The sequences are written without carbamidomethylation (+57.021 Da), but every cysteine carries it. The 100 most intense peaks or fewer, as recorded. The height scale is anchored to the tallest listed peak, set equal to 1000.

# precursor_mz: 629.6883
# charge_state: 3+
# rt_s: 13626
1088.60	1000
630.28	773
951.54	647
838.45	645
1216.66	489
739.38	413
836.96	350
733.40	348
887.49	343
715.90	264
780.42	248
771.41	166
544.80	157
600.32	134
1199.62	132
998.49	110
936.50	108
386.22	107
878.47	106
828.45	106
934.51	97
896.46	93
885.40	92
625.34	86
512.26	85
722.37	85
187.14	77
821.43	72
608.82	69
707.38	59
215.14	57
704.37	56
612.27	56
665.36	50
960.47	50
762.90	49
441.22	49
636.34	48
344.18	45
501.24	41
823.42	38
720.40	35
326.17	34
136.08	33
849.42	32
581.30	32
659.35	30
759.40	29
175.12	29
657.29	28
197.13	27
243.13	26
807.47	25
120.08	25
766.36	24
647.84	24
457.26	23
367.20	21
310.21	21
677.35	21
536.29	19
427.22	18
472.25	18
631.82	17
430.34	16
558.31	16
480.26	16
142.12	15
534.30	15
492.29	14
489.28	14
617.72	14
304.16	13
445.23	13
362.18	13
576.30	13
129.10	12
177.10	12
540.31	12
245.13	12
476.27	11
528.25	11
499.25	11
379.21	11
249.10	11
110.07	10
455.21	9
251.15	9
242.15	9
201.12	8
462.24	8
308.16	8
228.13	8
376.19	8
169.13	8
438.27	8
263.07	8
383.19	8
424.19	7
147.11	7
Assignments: y(1)+ +R = 175.12 | y(2)+ +E = 304.16 | y(3)+ +H = 441.22 | y(4)+ +A = 512.26 | y(5)+ +L = 625.34 | y(6)+ +N = 739.38 | y(7)+ +V = 838.45 | y(8)+ +L = 951.54 | y(8)++ = 476.27 | y(9)+ +H = 1088.60 | y(9)++ = 544.80 | y(10)+ +Q = 1216.66 | y(12)++ +TL = 715.90 | y(13)++ +E = 780.42 | y(14)++ +L = 836.96 | y(15)++ +T = 887.49 | b(2)+ +IT = 215.14 | b(4)+ +LE = 457.26 | b(5)+ +T = 558.31 | b(8)+ +LQH = 936.50 | y(3)-NH3+ = 424.19 | y(7)-NH3+ = 821.43 | y(8)-NH3+ = 934.51 | y(9)-NH3++ = 536.29 | y(10)-NH3+ = 1199.62 | y(10)-NH3++ = 600.32 | y(12)-NH3++ = 707.38 | y(13)-H2O++ = 771.41 | y(14)-NH3++ = 828.45 | y(15)-H2O++ = 878.47 | b(2)-H2O+ = 197.13 | b(3)-H2O+ = 310.21 | b(5)-H2O+ = 540.31 | a(2)+ = 187.14 | int. NL = 228.13 | int. LQ = 242.15 | int. LE = 243.13 | int. HL = 251.15 | int. TLE-H2O = 326.17 | int. TLE = 344.18 | int. LQH = 379.21 | int. TLET = 445.23 | int. TLQH = 480.26 | H immonium = 110.07
Putative peptide: ITLETLQHLVNLAHER
Estimated confidence: 0.99
Runners-up: none close
Modifications: none; Calculated mass: 1886.0374 Da; Error: +3.0 ppm; Share of listed intensity explained: 70%; Residues the ladder does not order: none

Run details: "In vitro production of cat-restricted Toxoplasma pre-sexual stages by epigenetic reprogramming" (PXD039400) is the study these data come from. The study covers Homo sapiens and Toxoplasma gondii RH. Sample details: strain: RH AP2XII-1 mAID / AP2XI-2 mAID; material: infected human foreskin fibroblast cells; genotype: AP2XII-1 and AP2XI-2 conditional double knockdown (auxin-inducible degron); treatment: indole-3-acetic acid (AP2 depletion); time: 48 h; medium: DMEM with 10% fetal bovine serum. The proteins had been digested by trypsin. The experiment used Q Exactive HF as its mass spectrometer.